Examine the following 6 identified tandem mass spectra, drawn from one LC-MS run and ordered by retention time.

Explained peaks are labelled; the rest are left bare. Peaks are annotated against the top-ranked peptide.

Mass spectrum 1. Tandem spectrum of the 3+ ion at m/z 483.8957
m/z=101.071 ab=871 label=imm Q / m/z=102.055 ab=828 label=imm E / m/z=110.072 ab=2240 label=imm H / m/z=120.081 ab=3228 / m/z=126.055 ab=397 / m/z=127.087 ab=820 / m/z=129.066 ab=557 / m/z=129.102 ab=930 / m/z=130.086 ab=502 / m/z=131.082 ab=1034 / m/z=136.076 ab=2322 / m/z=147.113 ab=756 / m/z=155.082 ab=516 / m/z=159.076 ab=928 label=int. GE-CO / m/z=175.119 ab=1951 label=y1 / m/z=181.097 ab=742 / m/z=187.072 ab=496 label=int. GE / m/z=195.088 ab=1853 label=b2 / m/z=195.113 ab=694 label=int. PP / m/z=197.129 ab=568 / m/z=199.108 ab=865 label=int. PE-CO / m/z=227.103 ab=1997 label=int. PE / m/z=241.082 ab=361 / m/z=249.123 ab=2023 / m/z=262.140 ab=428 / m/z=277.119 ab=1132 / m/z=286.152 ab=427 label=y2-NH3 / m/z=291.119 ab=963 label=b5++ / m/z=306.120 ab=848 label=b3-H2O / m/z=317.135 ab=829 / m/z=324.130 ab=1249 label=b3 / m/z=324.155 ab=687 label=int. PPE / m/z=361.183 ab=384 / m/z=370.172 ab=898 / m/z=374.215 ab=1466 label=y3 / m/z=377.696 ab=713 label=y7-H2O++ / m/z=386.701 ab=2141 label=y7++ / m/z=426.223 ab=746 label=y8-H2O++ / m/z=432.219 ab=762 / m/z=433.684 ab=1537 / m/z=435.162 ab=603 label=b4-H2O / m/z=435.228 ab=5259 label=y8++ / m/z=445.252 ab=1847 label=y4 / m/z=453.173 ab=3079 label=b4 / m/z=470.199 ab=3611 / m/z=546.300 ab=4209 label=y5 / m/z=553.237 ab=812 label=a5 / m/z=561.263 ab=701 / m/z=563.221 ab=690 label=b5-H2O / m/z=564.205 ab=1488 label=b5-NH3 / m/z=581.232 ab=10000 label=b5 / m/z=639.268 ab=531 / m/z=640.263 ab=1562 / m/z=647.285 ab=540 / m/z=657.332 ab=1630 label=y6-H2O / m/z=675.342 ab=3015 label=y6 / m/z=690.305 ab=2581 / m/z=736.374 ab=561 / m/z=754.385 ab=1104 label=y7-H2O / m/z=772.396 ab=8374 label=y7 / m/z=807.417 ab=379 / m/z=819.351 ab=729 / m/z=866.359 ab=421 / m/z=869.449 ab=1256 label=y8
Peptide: HGEEQPPETAAQR (almost certain)
Molecular formula: C59H92N20O23 | Theoretical neutral mass: 1448.6644 Da | Bonds covered: 10 of 12

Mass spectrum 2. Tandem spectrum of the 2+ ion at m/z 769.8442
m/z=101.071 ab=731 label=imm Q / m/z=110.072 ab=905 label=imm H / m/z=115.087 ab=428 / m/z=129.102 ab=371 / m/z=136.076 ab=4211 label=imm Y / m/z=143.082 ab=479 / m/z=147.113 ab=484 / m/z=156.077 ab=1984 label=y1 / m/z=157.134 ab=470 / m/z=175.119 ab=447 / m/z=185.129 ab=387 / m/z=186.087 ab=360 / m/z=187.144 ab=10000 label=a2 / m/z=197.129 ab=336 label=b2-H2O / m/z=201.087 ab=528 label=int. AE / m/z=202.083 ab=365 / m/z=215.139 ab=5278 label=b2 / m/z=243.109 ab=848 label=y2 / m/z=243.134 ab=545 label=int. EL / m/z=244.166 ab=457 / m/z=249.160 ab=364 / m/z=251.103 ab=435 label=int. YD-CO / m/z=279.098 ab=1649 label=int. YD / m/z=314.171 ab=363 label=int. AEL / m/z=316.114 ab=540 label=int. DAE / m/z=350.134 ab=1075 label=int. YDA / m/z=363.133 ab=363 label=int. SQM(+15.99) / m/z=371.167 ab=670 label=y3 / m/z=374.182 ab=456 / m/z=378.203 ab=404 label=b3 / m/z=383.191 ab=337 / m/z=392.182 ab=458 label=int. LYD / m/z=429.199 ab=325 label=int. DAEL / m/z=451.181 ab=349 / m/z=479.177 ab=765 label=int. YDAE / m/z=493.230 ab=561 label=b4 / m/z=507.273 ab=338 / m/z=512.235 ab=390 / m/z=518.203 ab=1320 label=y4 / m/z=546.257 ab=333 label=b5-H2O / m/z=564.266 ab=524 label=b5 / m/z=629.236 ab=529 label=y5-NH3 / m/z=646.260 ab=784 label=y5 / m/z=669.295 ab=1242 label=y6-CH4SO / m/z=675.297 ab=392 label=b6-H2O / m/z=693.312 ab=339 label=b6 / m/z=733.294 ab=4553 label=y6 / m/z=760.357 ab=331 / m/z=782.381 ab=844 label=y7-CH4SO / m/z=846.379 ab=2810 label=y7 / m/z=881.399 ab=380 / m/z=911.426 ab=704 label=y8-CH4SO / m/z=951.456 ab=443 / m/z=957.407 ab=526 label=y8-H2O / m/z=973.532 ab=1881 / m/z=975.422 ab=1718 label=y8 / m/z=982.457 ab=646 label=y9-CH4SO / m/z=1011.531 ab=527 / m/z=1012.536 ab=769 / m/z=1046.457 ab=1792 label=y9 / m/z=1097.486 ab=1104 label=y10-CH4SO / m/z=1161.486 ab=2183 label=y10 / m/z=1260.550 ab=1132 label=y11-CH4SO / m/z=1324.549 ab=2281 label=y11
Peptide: TLYDAELSQM(+15.99)QSH (almost certain)
Molecular formula: C64H99N17O25S | Theoretical neutral mass: 1537.6719 Da | Bonds covered: 11 of 12

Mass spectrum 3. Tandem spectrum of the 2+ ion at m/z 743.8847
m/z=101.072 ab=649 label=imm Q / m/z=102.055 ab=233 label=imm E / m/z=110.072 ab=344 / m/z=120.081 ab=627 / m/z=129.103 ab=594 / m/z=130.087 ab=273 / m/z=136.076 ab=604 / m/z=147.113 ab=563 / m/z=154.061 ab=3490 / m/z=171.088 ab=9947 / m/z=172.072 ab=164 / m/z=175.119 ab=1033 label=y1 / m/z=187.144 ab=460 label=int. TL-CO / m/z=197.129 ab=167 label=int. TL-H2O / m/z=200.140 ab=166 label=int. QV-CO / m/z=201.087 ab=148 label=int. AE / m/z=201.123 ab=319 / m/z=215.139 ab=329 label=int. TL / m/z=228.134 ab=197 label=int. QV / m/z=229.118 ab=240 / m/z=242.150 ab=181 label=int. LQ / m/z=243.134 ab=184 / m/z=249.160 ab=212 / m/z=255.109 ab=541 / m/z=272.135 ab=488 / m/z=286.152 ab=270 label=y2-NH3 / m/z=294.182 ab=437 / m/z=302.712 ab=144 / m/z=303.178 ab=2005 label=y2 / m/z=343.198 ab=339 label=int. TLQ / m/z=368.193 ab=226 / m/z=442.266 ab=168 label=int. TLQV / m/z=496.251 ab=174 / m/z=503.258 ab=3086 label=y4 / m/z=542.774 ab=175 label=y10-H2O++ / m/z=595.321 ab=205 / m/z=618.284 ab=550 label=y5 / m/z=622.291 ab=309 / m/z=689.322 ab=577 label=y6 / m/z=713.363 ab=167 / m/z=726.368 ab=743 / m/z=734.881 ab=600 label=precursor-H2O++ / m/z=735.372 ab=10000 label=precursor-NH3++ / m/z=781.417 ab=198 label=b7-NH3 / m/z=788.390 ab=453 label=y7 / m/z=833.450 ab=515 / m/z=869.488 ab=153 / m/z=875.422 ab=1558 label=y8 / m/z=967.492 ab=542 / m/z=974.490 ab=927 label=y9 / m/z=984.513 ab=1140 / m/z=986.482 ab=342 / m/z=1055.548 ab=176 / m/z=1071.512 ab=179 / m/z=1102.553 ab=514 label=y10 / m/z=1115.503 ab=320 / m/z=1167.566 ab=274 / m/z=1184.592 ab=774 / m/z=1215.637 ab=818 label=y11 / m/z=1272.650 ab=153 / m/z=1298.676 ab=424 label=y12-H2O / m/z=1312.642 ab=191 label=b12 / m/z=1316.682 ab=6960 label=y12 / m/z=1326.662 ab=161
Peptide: (+42.01)-QTLQVSVADAEQR (highly likely)
Molecular formula: C61H103N19O24 | Theoretical neutral mass: 1485.7423 Da | Bonds covered: 11 of 12

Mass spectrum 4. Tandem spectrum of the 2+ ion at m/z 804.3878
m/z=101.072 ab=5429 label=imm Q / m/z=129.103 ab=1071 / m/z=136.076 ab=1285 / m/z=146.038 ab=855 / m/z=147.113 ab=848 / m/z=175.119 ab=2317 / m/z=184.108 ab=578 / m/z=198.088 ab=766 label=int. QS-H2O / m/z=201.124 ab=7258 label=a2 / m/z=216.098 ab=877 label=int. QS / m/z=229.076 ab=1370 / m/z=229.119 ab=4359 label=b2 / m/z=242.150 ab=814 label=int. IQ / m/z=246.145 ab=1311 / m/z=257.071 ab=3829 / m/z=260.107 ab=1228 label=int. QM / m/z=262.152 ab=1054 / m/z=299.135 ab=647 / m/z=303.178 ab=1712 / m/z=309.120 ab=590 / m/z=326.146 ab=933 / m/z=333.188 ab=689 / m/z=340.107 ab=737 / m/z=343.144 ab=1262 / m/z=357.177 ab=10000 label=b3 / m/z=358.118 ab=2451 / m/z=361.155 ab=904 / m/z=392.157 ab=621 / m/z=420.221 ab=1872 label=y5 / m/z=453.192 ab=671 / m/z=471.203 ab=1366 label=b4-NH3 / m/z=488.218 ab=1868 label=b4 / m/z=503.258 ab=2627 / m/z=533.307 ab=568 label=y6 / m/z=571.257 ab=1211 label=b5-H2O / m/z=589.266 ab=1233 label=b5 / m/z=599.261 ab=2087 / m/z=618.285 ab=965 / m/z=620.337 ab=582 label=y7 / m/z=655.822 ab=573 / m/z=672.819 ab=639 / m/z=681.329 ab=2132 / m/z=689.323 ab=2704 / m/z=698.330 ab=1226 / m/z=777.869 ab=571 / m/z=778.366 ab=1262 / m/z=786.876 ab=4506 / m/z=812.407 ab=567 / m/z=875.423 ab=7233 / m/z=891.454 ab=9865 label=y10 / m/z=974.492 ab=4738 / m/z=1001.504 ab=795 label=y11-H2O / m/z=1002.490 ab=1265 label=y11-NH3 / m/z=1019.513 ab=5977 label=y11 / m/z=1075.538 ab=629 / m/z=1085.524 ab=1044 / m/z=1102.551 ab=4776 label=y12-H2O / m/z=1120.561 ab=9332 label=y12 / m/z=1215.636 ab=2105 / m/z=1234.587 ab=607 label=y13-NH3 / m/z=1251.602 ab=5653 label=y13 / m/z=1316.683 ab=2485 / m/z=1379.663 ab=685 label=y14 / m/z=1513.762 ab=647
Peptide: DIQMTQSPSSLSASVG (highly likely)
Molecular formula: C65H110N18O27S | Theoretical neutral mass: 1606.7509 Da | Bonds covered: 8 of 15

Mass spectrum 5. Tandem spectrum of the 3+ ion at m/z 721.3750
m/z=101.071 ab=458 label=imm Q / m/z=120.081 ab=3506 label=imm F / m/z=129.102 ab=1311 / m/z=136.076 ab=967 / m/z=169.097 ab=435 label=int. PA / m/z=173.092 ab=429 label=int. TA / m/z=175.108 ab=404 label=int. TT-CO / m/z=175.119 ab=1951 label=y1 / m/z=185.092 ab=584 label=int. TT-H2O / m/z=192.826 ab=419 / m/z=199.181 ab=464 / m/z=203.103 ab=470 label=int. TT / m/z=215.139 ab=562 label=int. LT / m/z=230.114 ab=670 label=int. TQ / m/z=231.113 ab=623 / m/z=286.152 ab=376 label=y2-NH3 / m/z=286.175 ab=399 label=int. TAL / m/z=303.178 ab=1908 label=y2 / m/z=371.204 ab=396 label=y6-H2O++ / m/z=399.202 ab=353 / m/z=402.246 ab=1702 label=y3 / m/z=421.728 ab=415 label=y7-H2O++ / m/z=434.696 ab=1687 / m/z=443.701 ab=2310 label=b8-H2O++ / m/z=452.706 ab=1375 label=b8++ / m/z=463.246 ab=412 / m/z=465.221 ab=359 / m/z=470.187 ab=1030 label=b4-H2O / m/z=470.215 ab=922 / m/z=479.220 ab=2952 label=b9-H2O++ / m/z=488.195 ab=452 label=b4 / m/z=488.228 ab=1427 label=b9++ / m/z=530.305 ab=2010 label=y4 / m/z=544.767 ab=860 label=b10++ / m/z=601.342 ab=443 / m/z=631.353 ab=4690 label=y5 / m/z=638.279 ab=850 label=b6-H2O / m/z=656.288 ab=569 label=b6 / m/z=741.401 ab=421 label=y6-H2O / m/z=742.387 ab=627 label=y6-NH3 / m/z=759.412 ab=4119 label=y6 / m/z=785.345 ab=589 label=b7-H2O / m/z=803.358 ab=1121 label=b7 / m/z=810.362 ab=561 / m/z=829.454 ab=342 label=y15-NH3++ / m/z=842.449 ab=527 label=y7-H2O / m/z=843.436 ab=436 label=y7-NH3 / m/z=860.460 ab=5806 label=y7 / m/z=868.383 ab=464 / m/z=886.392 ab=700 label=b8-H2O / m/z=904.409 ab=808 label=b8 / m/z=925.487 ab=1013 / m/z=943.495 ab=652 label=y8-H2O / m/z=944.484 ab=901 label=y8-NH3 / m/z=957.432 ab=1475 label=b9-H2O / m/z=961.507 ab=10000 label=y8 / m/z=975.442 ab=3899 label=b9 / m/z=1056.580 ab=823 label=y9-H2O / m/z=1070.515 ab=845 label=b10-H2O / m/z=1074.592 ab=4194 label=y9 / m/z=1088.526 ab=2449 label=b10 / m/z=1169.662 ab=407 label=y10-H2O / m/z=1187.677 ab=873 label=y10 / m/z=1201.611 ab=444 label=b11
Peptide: EDKDPAFTALLTTQTQVQR (almost certain)
Molecular formula: C93H152N26O33 | Theoretical neutral mass: 2161.1015 Da | Bonds covered: 14 of 18

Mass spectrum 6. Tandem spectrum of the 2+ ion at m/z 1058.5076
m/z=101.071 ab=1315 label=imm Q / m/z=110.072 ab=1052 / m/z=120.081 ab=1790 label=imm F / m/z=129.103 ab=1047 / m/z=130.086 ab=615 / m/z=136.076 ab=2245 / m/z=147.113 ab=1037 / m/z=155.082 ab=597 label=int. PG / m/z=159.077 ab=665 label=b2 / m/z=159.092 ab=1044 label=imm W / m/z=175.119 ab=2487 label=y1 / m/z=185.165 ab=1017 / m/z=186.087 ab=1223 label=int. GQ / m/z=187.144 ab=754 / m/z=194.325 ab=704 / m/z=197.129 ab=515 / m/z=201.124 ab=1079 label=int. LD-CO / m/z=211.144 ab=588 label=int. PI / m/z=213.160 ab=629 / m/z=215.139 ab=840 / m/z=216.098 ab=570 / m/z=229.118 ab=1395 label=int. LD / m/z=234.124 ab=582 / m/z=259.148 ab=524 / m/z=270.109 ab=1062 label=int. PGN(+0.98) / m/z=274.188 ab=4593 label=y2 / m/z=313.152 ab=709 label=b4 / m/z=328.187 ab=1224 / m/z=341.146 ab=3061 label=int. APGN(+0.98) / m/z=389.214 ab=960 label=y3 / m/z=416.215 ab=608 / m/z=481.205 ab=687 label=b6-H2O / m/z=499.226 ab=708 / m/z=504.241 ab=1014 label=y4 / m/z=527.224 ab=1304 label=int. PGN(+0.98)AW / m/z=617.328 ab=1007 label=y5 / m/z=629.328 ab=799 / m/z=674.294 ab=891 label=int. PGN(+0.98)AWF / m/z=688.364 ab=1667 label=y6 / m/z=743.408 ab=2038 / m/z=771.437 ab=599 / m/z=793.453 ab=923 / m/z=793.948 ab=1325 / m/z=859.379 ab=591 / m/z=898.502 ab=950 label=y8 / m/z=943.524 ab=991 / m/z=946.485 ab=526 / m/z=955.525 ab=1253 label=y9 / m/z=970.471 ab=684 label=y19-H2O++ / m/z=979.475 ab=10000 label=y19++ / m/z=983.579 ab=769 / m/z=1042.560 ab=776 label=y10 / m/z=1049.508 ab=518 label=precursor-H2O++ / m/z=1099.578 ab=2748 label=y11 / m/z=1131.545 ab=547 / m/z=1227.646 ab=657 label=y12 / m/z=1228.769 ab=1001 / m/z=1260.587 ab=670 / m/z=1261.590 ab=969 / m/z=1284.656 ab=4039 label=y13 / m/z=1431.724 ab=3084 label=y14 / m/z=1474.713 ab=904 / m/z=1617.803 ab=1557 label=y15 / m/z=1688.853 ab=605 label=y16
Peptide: SAPGN(+0.98)AWFGQGSGPIALDDVR (almost certain)
Molecular formula: C93H138N26O31 | Theoretical neutral mass: 2115.0021 Da | Bonds covered: 17 of 20

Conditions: The analysed material came from Homo sapiens. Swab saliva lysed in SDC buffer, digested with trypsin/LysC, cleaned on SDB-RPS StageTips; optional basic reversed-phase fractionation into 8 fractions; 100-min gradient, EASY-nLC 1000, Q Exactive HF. Sample details: material: saliva; clinical group: healthy; fraction: 8. The fragments were produced by HCD.